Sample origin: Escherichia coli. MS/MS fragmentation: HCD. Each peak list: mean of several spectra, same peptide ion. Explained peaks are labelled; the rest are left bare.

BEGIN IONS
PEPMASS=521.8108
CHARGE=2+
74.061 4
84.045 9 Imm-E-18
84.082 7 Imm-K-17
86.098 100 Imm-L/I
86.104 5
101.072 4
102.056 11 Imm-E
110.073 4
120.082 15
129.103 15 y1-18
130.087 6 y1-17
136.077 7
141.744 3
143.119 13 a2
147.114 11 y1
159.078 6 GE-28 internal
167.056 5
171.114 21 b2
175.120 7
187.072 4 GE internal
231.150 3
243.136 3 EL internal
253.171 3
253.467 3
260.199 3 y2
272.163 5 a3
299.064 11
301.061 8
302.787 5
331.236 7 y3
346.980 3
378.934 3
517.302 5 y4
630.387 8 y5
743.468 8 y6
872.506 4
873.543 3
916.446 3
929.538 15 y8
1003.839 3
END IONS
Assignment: LGELLE[+57.0215]ALK
Match confidence: 99%
Intensity explained: 71% | Backbone bonds with an ion: 8 of 8